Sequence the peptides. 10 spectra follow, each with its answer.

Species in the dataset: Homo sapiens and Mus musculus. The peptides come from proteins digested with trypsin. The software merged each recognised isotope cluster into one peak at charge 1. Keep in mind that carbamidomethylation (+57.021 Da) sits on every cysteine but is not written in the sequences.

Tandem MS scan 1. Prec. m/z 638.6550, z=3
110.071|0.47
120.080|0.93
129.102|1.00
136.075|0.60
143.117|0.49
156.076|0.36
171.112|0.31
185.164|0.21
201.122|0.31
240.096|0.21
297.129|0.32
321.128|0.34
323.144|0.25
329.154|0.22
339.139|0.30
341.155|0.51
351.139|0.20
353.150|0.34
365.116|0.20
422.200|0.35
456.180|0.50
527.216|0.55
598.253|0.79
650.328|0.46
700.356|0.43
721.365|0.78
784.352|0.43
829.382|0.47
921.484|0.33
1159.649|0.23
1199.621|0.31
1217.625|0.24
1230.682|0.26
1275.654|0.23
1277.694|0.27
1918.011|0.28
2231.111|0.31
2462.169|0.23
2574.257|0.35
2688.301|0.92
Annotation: 120.080 Imm-F | 598.253 y7 | 721.365 b13-NH3^2 | 136.075 Imm-Y | 527.216 y6 | 456.180 y5 | 110.071 Imm-H | 650.328 b11-NH3^2 | 784.352 y9 | 156.076 y1 | 1199.621 b10-H2O | 1217.625 b10
Rank 1: ALHKLQEYFSVAAGAGDH
Match probability: 0.90

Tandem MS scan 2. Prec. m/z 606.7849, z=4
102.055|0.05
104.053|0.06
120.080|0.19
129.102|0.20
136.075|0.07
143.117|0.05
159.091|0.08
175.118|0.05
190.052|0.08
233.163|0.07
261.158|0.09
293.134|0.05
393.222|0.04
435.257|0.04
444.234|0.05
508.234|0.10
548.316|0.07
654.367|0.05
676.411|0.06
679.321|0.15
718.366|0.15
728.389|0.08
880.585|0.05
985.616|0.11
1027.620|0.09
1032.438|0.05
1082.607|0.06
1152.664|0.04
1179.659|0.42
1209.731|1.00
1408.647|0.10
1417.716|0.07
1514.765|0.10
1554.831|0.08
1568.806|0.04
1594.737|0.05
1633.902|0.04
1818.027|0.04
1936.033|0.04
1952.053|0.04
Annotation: 120.080 Imm-F | 1408.647 y11 | 159.091 Imm-W | 136.075 Imm-Y | 104.053 Imm-M | 175.118 y1 | 102.055 Imm-E | 1032.438 y8 | 1594.737 y12 | 393.222 y3
Rank 1: TKEEVNEWFTKYTEMDFAR
Match probability: 0.90

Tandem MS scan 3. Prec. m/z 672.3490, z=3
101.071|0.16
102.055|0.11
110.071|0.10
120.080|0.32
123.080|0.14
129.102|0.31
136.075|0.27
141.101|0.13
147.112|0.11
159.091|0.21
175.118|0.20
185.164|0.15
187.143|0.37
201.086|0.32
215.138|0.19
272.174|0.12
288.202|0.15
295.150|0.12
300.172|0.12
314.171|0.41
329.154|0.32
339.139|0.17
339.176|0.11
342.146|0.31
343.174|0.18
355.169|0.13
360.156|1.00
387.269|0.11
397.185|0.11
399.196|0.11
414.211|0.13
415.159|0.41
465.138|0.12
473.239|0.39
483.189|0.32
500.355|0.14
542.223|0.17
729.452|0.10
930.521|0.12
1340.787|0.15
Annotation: 159.091 Imm-W | 175.118 y1 | 101.071 Imm-Q | 288.202 y2 | 500.355 y4 | 414.211 b3 | 272.174 a2 | 930.521 y9 | 300.172 b2 | 387.269 y3 | 397.185 b3-NH3 | 102.055 Imm-E | 729.452 y6
Rank 1: IWNLNENSNGGSTQLVLR
Match probability: 0.90

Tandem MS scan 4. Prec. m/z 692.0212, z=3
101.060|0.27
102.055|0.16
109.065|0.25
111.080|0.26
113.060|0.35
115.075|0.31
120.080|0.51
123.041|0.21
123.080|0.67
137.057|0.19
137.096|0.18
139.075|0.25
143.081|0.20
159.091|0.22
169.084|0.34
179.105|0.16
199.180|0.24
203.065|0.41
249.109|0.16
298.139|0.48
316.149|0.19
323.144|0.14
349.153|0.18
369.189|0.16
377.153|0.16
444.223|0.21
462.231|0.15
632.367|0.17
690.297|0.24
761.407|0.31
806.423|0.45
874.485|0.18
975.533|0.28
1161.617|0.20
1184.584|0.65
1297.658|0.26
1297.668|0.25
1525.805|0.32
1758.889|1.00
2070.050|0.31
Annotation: 1758.889 y15 | 1184.584 y10 | 120.080 Imm-F | 298.139 b3-H2O | 806.423 y14^2 | 203.065 b2 | 1297.668 y11 | 316.149 b3 | 102.055 Imm-E | 462.231 y4-H2O
Rank 1: DSIFSNLIGQLDYKGFEK
Match probability: 0.90

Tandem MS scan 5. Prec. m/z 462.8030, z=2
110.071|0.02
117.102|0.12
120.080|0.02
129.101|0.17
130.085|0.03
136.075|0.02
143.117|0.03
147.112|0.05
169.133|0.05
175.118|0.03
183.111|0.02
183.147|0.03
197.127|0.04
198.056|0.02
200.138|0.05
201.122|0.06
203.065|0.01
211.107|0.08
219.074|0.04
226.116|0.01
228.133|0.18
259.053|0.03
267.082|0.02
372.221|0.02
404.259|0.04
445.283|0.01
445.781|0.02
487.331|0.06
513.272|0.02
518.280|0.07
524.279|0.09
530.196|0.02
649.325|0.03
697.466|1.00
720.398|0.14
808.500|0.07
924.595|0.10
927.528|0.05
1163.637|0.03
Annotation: 697.466 y6 | 228.133 b2 | 924.595 parent | 211.107 b2-NH3 | 808.500 y7-NH3 | 487.331 y4 | 200.138 a2 | 175.118 y1
Rank 1: VQPIKLAR
Match probability: 0.85

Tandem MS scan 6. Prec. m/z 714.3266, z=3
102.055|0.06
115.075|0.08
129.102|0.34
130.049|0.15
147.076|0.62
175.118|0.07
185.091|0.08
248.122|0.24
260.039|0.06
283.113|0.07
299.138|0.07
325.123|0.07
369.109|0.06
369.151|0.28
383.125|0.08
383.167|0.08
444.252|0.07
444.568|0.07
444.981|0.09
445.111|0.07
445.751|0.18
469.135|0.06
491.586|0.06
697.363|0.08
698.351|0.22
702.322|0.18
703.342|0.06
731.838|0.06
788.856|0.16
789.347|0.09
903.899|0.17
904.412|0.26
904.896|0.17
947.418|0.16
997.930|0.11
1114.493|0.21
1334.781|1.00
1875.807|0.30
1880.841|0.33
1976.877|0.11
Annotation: 147.076 y1 | 1875.807 b16-H2O | 248.122 y2 | 702.322 y12-H2O^2 | 903.899 b15^2 | 788.856 b13^2 | 947.418 b16^2 | 130.049 y1-NH3 | 997.930 y17-H2O^2 | 1976.877 b17-H2O | 731.838 b12^2 | 102.055 Imm-E
Rank 1: KM[Oxidation]VTEDEVRQTENTESTQ
Match probability: 0.90

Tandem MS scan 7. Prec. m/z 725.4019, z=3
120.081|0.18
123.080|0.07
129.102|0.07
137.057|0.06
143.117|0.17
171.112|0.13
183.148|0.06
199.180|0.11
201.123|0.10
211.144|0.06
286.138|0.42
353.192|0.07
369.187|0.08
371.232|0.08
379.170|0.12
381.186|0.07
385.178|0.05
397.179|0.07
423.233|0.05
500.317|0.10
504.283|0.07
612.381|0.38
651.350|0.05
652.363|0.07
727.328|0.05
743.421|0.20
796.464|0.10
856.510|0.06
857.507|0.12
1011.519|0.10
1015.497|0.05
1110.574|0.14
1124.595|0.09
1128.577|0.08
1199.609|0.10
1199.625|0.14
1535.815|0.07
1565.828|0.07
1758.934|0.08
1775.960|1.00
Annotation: 1775.960 y16 | 286.138 b3 | 120.081 Imm-F | 143.117 a2 | 171.112 b2 | 1011.519 y9 | 500.317 y5 | 1124.595 y10 | 1758.934 y16-NH3 | 129.102 y1-H2O | 652.363 int(PLLDNV) | 1565.828 y14 | 183.148 int(IP-CO) | 211.144 int(IP)
Rank 1: GLDIPLLDNVINYSFPAKGK
Match probability: 0.90

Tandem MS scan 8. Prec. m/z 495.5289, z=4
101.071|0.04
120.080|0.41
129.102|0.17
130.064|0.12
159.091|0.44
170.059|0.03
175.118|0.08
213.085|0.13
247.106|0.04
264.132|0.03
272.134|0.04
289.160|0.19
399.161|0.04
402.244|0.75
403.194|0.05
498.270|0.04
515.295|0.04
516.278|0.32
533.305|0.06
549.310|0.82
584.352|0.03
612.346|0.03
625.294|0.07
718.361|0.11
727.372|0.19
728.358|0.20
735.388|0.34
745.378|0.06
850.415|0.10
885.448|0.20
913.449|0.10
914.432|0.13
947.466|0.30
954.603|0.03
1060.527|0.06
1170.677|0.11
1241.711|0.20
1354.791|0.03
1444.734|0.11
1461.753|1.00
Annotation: 120.080 Imm-F | 1241.711 y11 | 1170.677 y10 | 175.118 y1 | 625.294 b5 | 101.071 Imm-Q | 954.603 y8 | 1354.791 y12
Rank 1: KYDAFLASESLIKQIPR
Match probability: 0.90

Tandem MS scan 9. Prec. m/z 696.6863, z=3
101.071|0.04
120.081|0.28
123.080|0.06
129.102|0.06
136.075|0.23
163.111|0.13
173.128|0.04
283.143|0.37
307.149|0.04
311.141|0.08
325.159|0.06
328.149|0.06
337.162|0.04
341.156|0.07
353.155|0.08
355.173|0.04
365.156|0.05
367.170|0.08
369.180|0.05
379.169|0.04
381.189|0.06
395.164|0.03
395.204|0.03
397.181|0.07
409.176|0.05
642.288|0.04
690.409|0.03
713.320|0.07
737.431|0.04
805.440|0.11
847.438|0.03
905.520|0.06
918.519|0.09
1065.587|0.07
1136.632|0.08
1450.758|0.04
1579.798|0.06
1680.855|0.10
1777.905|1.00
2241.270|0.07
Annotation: 1777.905 y15 | 283.143 a2 | 120.081 Imm-F | 136.075 Imm-Y | 805.440 y7 | 1680.855 y14 | 918.519 y8 | 311.141 b2 | 1136.632 y10 | 1065.587 y9 | 713.320 int(PTEWQA) | 1579.798 y13 | 129.102 y1-H2O | 328.149 int(PTE) | 101.071 Imm-Q | 1450.758 y12 | 642.288 int(PTEWQ) | 690.409 y6
Rank 1: FYPTEWQAFIDSLQSKK
Match probability: 0.99

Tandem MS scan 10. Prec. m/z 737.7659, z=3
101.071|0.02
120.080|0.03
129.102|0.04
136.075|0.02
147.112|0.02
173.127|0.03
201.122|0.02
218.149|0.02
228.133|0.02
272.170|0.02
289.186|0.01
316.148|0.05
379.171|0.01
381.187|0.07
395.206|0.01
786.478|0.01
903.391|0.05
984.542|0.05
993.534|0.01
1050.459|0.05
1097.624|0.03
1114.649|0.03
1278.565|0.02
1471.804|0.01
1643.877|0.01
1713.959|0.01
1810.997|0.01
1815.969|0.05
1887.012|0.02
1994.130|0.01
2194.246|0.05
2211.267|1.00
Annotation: 2211.267 parent | 984.542 b9 | 129.102 y1-H2O | 1114.649 y10 | 1097.624 b10 | 147.112 y1 | 201.122 y2-NH3 | 101.071 Imm-Q | 218.149 y2 | 786.478 y7 | 1994.130 b18 | 1810.997 y17-H2O | 289.186 y3
Rank 1: IRIDSLSAQLSQLQKQLAAK
Match probability: 0.90